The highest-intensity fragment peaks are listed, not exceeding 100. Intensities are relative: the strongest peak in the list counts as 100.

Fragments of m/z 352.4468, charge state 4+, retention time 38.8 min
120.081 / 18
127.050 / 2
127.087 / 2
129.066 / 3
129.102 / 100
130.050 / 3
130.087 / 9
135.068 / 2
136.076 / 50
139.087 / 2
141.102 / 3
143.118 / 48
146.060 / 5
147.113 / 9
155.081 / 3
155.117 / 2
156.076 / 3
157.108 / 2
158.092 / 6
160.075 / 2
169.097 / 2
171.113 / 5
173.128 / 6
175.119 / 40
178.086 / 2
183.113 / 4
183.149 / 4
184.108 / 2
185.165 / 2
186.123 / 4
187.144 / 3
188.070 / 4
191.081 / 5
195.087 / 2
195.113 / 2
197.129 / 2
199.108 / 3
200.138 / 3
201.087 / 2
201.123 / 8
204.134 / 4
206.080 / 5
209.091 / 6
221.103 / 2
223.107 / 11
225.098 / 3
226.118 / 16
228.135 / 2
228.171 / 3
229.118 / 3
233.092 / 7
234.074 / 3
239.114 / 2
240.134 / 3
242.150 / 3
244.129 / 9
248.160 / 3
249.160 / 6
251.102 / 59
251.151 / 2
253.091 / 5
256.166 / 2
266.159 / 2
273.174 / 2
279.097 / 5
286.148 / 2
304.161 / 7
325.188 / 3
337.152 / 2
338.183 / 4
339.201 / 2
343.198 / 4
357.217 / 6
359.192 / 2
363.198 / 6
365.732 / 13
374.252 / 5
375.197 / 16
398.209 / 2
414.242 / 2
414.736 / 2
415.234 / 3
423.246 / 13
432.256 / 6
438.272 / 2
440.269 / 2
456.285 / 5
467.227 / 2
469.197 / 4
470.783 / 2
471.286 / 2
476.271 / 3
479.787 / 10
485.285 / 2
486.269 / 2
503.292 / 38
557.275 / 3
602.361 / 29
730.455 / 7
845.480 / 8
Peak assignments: 175.12 = y1; 304.16 = y2; 375.20 = y3; 503.29 = y4; 602.36 = y5; 730.46 = y6; 365.73 = y6^2; 845.48 = y7; 423.25 = y7^2; 479.79 = y8^2; 171.11 = b2; 157.11 = y1-18; 158.09 = y1-17; 286.15 = y2-18; 485.29 = y4-18; 486.27 = y4-17; 357.22 = y6-17^2; 414.24 = y7-18^2; 414.74 = y7-17^2; 470.78 = y8-18^2; 143.12 = a2; 200.14 = int. KA; 201.09 = int. AE; 201.12 = int. LD-28; 228.17 = int. KV; 229.12 = int. LD; 244.13 = int. DK; 251.10 = int. DY-28; 279.10 = int. DY; 343.20 = int. DKV; 136.08 = imm Y; 471.29 = y8-18^2+i
Candidate sequences: {"GLDYIDKVKAER": "almost certain"}
Calculated monoisotopic mass: 1405.7565 Da
Mass error: +1.1 ppm
Explained intensity: 53%
Bonds covered: 9 of 11
Observed mass: 1405.758 Da

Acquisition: Cleaved with trypsin. These are HCD spectra acquired on Q Exactive.